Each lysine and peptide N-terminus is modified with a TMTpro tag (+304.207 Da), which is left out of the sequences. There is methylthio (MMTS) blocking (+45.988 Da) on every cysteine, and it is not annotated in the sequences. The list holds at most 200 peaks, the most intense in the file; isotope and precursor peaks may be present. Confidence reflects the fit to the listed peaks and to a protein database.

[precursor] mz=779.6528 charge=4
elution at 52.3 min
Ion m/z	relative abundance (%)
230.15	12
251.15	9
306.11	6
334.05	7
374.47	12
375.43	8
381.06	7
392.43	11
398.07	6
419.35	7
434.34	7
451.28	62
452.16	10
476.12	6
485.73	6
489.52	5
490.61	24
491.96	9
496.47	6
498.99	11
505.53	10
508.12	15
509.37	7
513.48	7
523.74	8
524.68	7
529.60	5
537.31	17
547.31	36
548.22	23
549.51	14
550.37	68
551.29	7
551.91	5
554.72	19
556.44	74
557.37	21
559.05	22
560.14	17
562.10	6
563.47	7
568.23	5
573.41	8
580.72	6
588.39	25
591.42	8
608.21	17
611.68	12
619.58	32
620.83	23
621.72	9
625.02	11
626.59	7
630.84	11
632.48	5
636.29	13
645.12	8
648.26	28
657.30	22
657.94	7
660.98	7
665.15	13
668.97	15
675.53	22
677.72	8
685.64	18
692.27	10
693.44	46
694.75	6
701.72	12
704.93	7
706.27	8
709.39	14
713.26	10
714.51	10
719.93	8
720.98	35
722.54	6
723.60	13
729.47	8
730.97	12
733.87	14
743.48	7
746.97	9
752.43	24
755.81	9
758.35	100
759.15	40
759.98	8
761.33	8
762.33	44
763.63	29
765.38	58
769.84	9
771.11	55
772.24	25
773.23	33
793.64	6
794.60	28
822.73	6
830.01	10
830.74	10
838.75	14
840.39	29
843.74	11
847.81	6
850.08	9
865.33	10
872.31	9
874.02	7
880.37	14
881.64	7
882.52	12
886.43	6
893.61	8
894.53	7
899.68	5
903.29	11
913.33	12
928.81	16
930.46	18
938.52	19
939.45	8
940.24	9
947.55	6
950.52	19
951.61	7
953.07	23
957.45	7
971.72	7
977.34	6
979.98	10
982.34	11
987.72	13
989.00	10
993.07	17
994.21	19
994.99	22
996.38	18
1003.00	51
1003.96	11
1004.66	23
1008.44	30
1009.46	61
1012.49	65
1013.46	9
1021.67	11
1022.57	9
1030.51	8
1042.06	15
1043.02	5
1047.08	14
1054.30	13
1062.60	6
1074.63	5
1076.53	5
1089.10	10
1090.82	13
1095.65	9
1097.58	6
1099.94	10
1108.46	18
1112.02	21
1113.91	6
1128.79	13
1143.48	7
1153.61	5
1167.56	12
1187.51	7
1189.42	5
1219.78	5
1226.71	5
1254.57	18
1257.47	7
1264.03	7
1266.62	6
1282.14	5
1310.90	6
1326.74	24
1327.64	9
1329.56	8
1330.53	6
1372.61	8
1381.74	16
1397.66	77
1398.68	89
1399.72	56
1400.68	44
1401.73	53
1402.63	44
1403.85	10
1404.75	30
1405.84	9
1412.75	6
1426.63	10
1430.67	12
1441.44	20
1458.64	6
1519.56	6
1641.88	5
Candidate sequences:
#1 GPAVEGGHVNM(ox)AFSQSN(deam)PPSELHK - 0.85
#2 GPAVEGGHVNM(ox)AFSQ(deam)SNPPSELHK - 0.05
Mass error: +4.2 ppm
Taxon: Homo sapiens
Measured neutral mass: 3114.582 Da
Order not fixed by the main ion series: G1-E5, S14-S16, E21-L22
Assigned peaks for the first candidate: 451.28 y1, 452.16 y1+i, 554.72 b9²⁺, 556.44 y7²⁺, 588.39 y2, 720.98 b12²⁺, 758.35 b5, 794.60 b13²⁺, 872.31 b7, 874.02 y13²⁺, 947.55 y14²⁺, 1003.00 b17²⁺, 1004.66 y15²⁺, 1009.46 b8, 1054.30 y16²⁺, 1099.94 b19²⁺, 1108.46 b9, 1143.48 b20²⁺, 1226.71 y8

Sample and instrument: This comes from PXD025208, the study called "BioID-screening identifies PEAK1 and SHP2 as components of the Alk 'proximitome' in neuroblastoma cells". The sample is from Homo sapiens. Conditions of this sample: strain: neuroblastoma cell line expressing inducible ALK-BirA*; material: cells; extract: streptavidin pull-down of biotinylated proteins. Enzymatic digestion was performed using trypsin. Instrument and fragmentation method: Orbitrap Fusion Lumos, CID. The fragment scans are low resolution (about ±0.5 m/z).